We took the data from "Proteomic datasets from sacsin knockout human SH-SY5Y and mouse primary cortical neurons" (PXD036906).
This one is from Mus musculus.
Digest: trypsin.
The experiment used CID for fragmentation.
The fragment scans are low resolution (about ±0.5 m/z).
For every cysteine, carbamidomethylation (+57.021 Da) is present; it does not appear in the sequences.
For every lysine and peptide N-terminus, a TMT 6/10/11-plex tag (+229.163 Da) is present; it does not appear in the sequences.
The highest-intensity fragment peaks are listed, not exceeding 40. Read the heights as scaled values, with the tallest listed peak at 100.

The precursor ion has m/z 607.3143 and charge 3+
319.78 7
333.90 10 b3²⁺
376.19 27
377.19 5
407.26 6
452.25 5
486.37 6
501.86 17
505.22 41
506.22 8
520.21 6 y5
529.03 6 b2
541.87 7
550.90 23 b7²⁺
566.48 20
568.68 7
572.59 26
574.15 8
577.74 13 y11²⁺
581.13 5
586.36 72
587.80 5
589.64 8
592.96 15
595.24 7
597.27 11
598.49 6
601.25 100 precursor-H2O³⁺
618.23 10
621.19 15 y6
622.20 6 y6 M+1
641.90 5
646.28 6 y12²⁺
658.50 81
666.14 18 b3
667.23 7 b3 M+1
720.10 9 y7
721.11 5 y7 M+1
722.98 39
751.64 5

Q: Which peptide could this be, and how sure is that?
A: WIHFGTEVTNSSGR
Chance of being right: 99%

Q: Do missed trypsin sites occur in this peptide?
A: Zero.

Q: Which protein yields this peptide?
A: Membrane-associated phosphatidylinositol transfer protein 1 (Pitpnm1, O35954), residues 966 to 979.